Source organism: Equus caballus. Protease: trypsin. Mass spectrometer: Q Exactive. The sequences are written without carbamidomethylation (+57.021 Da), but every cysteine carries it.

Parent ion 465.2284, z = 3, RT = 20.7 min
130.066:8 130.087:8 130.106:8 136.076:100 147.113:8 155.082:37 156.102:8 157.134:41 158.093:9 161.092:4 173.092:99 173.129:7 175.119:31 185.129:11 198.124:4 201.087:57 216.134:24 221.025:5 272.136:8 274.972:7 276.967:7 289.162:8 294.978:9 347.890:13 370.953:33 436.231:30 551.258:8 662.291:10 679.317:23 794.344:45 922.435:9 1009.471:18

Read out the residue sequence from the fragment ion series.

Precursor: m/z 465.2284; charge: 3+; neutral mass: 1392.663 Da.

From a start of water plus a proton (19.018), the y ions read from the C-terminal end:
y1 175.119: +156.101 = R
y2 289.162: +114.043 = N
y3 436.231: +147.069 = F
y4 551.258: +115.027 = D
y5 679.317: +128.059 = Q
y6 794.344: +115.027 = D
y7 922.435: +128.091 = K
y8 1009.471: +87.036 = S
End of the y ladder to MH+: 384.20 = residues not identified by this step

The steps fix [384.20]SKDQDFNR, where a mass stands for residues that they leave open.

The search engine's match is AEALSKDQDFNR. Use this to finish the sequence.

The gap of 384.20 is AEAL, calculated 384.201.
Its calculated mass is 1392.663 Da, and the precursor gives 1392.663.

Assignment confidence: high
Assignments:
y1 175.119
y2 289.162
y3 436.231
y4 551.258
y5 679.317
y6 794.344
y7 922.435
y8 1009.471
b2 201.087
y1-NH3 158.093
y2-NH3 272.136
y5-NH3 662.291
a2 173.092
int AL-CO 157.134
int AL 185.129
int SK-H2O 198.124
int SK 216.134